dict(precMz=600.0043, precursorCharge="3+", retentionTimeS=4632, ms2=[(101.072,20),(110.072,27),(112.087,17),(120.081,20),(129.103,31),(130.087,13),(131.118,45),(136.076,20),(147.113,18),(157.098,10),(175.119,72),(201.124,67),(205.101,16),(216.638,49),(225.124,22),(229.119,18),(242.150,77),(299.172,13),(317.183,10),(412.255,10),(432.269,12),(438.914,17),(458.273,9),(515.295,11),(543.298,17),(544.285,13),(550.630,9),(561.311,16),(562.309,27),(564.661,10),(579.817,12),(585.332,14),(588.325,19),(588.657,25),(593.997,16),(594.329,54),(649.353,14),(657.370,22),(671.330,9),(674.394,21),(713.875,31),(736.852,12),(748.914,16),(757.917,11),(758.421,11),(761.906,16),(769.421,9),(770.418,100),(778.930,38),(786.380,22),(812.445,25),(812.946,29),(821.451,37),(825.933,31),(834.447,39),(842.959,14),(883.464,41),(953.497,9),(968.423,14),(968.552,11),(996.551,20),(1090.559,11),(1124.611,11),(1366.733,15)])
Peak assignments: y12-NH3++ 770.418, b2 242.150, y1 175.119, p-NH3+++ 594.329, y3++ 216.638, b7 883.464, y13-NH3++ 834.447, y12++ 778.930, y11-NH3++ 713.875, b13++ isotope 812.946, y13+++ 562.309, b13++ 812.445, y5-NH3 657.370, b2-NH3 225.124, y5 674.394, b8 996.551, imm Q 101.072, y4-H2O 543.298, imm R-NH3 112.087, y4 561.311, p-H2O+++ 593.997, b11 1366.733, y13++ 842.959, y10-NH3++ 649.353, y4-NH3 544.285, y9++ 579.817, y3 432.269, y8++ 515.295, b9 1124.611, a8 968.552, y7++ 458.273, b6 769.421
Candidate: LQLERQ[+0.9840]NLQLETRR, very strong
Modified residues: deamidation on Q6 | Chemical formula: C75H132N26O25 | Precursor mass error: +3.0 ppm | Protein: Periplakin (PPL, O60437) | Organism: Homo sapiens | Precursor neutral mass: 1796.991 Da

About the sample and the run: Organism(s): Homo sapiens. The protease here was trypsin. Ion dissociation was performed by HCD.